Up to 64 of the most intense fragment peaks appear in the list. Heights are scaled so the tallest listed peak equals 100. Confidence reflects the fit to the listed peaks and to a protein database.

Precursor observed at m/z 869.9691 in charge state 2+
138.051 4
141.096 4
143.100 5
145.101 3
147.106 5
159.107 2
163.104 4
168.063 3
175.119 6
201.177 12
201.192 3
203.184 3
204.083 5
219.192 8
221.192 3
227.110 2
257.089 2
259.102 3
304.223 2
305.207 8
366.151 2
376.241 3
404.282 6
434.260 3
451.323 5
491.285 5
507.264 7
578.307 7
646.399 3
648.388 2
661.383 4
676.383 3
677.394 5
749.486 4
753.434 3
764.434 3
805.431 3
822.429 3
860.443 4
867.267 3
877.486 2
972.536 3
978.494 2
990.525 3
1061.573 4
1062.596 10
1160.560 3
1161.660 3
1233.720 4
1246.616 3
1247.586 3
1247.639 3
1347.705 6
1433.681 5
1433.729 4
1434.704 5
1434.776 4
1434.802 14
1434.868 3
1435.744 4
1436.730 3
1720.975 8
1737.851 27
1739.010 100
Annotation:
175.119	y1
805.431	y7
1062.596	y10
1161.660	y11
1347.705	y13
507.264	b2
578.307	b3
1433.729	b12-H2O
Top hit: [iTRAQ8plex]-SDAVSVAETSSILR
Certainty: 90%
Mods: an iTRAQ 8-plex tag on the N-terminus
Chemical formula: C66[13C]7H127N20[15N]O27
Precursor error: -10.3 ppm
Share of listed intensity explained: 11%
Backbone bonds with an ion: 6 of 13
From protein: Phosphotransferase (Ahy_B06g079825, A0A444YG84)
Protein positions: 31-44
Order not fixed by the main ion series: S5-A7, E8-L13

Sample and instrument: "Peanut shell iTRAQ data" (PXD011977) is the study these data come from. The sample is from Arachis hypogaea. Sample conditions: run type: fraction series; material: shell; extract: high-pH reversed-phase peptide fraction; itraq channels: mixed treatment conditions. The peptides come from proteins digested with trypsin. The mass spectrometer used for acquisition was TripleTOF 5600.